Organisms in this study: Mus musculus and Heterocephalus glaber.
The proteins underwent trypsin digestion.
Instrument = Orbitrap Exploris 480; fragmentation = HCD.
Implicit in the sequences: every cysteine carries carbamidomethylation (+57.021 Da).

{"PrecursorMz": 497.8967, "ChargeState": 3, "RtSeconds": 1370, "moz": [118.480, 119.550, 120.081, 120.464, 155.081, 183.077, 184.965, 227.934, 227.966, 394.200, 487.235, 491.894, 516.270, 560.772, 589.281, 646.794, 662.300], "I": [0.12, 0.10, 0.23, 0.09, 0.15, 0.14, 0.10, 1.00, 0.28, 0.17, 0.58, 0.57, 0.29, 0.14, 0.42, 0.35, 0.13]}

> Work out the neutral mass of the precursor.
Applying (m/z − 1.00728) × 3 yields 1490.668 Da.

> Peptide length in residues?
Number of residues: 13.

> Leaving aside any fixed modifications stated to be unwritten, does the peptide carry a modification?
No modifications to list.

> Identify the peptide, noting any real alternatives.
QADGFADRDHFGR
Match confidence: confident

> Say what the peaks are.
[(120.081, "imm F"), (183.077, "b2-NH3+"), (394.200, "y6++"), (487.235, "y8++"), (491.894, "prec-H2O+++"), (516.270, "y4+"), (560.772, "y9++"), (589.281, "y10++"), (646.794, "y11++")]

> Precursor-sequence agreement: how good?
Error +2.1 ppm vs. calculated m/z 497.8956.

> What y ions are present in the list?
y4, y6, y8, y9, y10 and y11.